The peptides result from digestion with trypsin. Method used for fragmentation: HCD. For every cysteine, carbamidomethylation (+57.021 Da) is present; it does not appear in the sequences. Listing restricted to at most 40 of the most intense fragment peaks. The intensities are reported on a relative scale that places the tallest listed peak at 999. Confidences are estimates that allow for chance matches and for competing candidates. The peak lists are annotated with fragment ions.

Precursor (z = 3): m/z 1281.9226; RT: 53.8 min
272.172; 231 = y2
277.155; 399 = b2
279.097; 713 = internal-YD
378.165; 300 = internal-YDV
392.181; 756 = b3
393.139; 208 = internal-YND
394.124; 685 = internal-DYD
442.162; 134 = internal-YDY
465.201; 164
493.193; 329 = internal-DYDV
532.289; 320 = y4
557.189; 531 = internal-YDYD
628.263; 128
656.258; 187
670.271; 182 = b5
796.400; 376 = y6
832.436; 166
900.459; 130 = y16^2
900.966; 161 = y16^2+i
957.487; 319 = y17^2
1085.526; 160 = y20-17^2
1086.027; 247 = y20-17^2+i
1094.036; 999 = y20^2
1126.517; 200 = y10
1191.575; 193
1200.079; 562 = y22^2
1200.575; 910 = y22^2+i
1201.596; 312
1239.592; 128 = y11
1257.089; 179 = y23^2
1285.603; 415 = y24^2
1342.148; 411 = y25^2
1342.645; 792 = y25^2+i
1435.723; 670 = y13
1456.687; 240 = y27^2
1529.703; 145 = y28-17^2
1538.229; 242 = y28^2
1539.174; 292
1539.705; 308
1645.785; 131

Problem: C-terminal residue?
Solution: Arginine (R)

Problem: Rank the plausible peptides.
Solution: IYDYDVYNDLGNPDSGENHARPVLGGSETYPYPR
Estimated probability: 99%

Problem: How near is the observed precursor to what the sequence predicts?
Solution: The theoretical value, m/z 1281.9222, yields a relative error of +0.3 ppm.

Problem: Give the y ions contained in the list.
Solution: y2, y4, y6, y10, y11, y13, y16, y17, y20, y22, y23, y24, y25, y27 and y28.